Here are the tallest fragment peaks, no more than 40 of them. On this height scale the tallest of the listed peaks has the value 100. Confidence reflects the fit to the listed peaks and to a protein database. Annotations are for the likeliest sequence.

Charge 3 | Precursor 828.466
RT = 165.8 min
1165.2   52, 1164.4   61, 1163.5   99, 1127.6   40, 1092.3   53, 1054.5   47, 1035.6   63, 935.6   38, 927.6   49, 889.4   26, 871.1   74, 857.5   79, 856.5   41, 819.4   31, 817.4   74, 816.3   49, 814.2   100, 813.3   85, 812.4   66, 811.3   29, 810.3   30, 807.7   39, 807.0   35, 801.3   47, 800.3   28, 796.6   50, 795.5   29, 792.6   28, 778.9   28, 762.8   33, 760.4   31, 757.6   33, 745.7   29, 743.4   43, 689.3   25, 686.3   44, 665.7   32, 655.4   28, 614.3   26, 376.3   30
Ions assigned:
  376.3 y1 +K(tmt)
  760.4 y5
  857.5 y6 +P
  665.7 y10^2
  778.9 y12^2 +PE
  871.1 y14^2 +LA
  935.6 y15^2 +E
  1035.6 y17^2 +AE
  1092.3 y18^2 +I
  614.3 b4
  743.4 b5 +E
  856.5 b6 +L
  927.6 b7 +A
  655.4 b10^2 +PER
  757.6 b12^2 +GF
  814.2 b13^2 +L
  1054.5 b18^2
Suggested sequence: (tmt)-AIAEELAPERGFLPPASEK(tmt)
Estimated confidence: 0.99
Modified residues: a TMT 6/10/11-plex tag on the N-terminus and a TMT 6/10/11-plex tag on K19
Formula: C107[13C]8H185N25[15N]2O33
Bonds covered: 12 of 18
Neutral mass: 2482.376 Da
Stretches of unproven order: A3-E4, P8-E9, G11-F12, P15-E18

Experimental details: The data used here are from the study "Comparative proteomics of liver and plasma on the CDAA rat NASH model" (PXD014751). Sampled organism(s): Rattus norvegicus. Experimental condition: strain: Han Wistar (RjHan:WI); time: 12 weeks on diet; diet: CDAA and CSAA animals mixed in one TMT plex. The protease here was trypsin. The fragmentation method was CID, and the measurements were made on Orbitrap Fusion Lumos. Fragment m/z values are accurate only to about 0.5.